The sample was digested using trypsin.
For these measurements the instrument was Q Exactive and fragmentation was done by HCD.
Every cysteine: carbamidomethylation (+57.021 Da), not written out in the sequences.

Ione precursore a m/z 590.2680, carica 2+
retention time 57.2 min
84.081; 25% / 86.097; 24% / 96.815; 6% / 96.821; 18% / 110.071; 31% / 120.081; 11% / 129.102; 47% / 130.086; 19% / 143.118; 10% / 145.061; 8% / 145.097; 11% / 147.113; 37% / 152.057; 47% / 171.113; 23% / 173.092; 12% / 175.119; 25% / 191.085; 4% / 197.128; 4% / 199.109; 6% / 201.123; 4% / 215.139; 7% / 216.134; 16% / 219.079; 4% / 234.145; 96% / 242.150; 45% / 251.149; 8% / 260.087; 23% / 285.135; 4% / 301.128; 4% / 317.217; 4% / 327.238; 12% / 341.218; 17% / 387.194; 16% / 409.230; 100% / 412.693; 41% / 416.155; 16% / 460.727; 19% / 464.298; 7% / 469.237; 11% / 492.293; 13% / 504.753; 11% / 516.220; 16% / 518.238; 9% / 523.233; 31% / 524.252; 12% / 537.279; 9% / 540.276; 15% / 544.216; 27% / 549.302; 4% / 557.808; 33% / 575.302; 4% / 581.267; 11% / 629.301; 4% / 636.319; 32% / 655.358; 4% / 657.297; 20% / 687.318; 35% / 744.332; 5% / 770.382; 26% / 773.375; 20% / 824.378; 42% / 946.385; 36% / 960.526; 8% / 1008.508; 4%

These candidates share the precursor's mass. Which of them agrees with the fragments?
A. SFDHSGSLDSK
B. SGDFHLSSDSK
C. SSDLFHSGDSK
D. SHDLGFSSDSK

B - SGDFHLSSDSK. The counts of b and y ions that match are 3 for A, 14 for B, 4 for C and 6 for D.

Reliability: confident
Fragment ions: 147.113 is y1, 234.145 is y2, 523.233 is y5, 636.319 is y6, 773.375 is y7, 387.194 is y7^2, 460.727 is y8^2, 518.238 is y9^2, 145.061 is b2, 260.087 is b3, 544.216 is b5, 657.297 is b6, 744.332 is b7, 946.385 is b9, 129.102 is y1-18, 130.086 is y1-17, 216.134 is y2-18, 516.220 is a5, 629.301 is a6, 581.267 is prec-18^2, 84.081 is immonium K-17, 86.097 is immonium L/I, 110.071 is immonium H, 120.081 is immonium F